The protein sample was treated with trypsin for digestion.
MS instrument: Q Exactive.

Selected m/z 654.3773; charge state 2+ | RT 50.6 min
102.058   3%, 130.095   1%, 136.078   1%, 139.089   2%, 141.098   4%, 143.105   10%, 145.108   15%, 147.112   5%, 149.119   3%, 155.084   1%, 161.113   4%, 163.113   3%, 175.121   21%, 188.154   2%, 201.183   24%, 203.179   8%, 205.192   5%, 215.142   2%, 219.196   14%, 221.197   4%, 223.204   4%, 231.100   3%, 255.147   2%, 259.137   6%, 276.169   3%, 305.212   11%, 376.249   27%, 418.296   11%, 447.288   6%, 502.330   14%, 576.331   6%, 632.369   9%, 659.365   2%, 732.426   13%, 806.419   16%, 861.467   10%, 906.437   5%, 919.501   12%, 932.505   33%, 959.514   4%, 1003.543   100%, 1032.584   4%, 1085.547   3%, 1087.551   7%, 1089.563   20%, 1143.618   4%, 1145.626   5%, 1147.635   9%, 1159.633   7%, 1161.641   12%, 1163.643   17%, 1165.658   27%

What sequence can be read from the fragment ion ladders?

The precursor at m/z 654.3773 with charge 2+ has a neutral mass of 1306.740 Da.

Here is the y series, read from the C-terminus and starting from water plus a proton (19.018):
y1 175.121: +156.103 = R
y2 276.169: +101.048 = T
y4 502.330: +226.161 = maybe L/I + L/I
y6 732.426: +230.096 = a gap that could be E + T, or M + V
y7 861.467: +129.041 = E
y8 932.505: +71.038 = A
Whole peptide (MH+) minus the last y ion: 375.24 = A with the terminal +304.21

The b series goes from the N-terminus, and its starting value is a proton (1.007):
b1 376.249: +375.242 = A with the terminal +304.21
b2 447.288: +71.039 = A
b3 576.331: +129.043 = E
b5 806.419: +230.088 = a gap that could be E + T
b6 919.501: +113.082 = L/I
b7 1032.584: +113.083 = L/I
Step from the last b ion to MH+ less water: 257.15 = a gap that could be R + T

That gives (itraq8)-AAE[230.088]LLTR; these steps do not settle the rest. Leu and Ile weigh the same, so both are written L.

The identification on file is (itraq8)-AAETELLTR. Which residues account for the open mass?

- TE: calculated 230.090, observed 230.088
The whole peptide comes to 1306.740 Da, against 1306.740 measured.

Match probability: 99%
Marked peaks:
932.505	y8
376.249	b1
175.121	y1
806.419	b5
502.330	y4
732.426	y6
919.501	b6
305.212	cleaved tag
861.467	y7
259.137	y2-NH3
447.288	b2
576.331	b3
1032.584	b7
276.169	y2
659.365	b4-H2O